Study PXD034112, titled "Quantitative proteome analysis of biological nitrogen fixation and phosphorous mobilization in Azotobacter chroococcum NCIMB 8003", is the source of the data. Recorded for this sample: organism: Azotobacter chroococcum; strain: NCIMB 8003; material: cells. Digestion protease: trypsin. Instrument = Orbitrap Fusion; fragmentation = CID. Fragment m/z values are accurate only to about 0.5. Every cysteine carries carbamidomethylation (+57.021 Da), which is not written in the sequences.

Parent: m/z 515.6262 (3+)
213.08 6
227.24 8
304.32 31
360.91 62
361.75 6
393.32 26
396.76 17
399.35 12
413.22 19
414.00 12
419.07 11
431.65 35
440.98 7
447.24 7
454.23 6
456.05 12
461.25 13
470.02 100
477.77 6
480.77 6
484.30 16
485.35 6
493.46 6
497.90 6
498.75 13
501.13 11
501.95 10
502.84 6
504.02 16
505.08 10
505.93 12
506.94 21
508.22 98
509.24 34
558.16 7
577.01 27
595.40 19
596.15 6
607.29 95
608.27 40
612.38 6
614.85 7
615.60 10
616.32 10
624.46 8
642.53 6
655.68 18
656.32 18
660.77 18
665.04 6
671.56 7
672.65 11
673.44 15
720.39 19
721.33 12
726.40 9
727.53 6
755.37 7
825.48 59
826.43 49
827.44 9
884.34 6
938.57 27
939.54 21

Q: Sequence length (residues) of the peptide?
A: It contains 14 residues.

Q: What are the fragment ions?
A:
304.32: y5++
360.91: y6++
393.32: y3
413.22: b8++
470.02: b9++
508.22: y4
509.24: y4 isotope
577.01: b11++
607.29: y5
608.27: y5 isotope
616.32: y11++
720.39: y6
726.40: b7
825.48: b8
938.57: b9
939.54: b9 isotope

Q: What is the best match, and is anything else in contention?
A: SLNPKDAVIVDFAR
Est. probability: 0.99

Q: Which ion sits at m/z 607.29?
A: The peak at m/z 607.29 is assigned to y5, which represents the last 5 residues (VDFAR), charge 1+.

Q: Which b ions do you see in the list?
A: b7, b8, b9 and b11.